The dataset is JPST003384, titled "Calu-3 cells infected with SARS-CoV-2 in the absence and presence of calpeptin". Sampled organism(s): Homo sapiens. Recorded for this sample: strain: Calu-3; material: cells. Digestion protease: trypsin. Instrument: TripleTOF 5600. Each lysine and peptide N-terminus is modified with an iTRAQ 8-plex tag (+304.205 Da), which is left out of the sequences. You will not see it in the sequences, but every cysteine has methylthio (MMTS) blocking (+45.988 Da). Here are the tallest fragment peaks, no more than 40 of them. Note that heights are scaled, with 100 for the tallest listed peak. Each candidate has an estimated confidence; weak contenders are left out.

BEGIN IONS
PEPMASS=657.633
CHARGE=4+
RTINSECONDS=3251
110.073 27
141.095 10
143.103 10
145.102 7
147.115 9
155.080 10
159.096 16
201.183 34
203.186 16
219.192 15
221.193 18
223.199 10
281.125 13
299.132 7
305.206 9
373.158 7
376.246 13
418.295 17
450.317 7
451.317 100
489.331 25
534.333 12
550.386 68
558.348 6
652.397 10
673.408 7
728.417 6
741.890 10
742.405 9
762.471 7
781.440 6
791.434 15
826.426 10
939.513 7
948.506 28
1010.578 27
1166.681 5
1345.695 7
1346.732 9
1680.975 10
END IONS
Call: IASWADLVNAHVVPGSGVVK
Confidence: fairly high
Next best: n/a
Modifications: only the fixed ones; Share of listed intensity explained: 47%; Protein: Uridine 5'-monophosphate synthase (UMPS, P11172); Residues: 333-352; Species: Homo sapiens; Measured neutral mass: 2626.503 Da; Order not fixed by the main ion series: S3-D6, L7-V12, V13-V18
Annotated peaks:
110.07: immonium H
155.08: PG internal
299.13: PGSG internal
418.30: b1+
451.32: y1+
489.33: b2+
550.39: y2+
558.35: b3-H2O+
791.43: b12++
948.51: b6+